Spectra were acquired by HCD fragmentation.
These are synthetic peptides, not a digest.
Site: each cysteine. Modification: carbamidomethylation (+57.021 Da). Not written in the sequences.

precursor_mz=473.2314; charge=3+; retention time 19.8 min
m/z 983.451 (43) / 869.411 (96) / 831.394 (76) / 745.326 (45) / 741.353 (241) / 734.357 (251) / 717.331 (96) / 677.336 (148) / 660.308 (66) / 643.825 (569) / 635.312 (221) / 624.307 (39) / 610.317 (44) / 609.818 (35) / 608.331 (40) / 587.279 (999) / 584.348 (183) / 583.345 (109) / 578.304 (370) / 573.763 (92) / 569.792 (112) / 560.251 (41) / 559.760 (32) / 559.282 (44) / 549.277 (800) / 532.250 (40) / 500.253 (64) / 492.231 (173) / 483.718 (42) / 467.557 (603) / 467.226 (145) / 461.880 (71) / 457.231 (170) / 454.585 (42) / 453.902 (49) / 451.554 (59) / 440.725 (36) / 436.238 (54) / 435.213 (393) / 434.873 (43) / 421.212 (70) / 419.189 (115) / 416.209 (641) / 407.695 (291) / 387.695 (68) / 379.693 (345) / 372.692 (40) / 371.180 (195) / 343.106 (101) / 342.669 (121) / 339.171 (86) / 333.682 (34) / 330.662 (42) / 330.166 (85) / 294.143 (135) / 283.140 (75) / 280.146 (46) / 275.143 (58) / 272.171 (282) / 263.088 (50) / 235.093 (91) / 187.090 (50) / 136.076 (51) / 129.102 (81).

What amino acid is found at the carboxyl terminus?
Arginine [R].

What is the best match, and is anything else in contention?
MMRPAPGQNYPR (confidence 0.99)

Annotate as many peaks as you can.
{"imm. Y": 136.076, "a2": 235.093, "b2": 263.088, "y2": 272.171, "y4++": 275.143, "internal PGQ": 283.140, "b5++": 294.143, "y5-NH3++": 330.662, "y5++": 339.171, "b6++": 342.669, "b7++": 371.180, "y7-NH3++": 407.695, "y7++": 416.209, "b3": 419.189, "b8++": 435.213, "precursor-H2O+++": 467.226, "precursor-NH3+++": 467.557, "b9-NH3++": 483.718, "b9++": 492.231, "y9++": 500.253, "y4-NH3": 532.250, "y4": 549.277, "a5": 559.282, "y10-NH3++": 569.792, "b10++": 573.763, "y10++": 578.304, "b5": 587.279, "y11-NH3++": 635.312, "y11++": 643.825, "y5-NH3": 660.308, "y5": 677.336, "y6-NH3": 717.331, "y6": 734.357, "b7": 741.353, "b8": 869.411, "b9": 983.451}

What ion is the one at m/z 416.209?
m/z 416.209 is identified as y7++, representing the last 7 residues (PGQNYPR), charge 2+.

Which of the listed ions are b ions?
b2, b3, b5, b6, b7, b8, b9 and b10.

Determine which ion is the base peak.
Identity of m/z 587.279: b5 - the first 5 residues (MMRPA), charge 1+.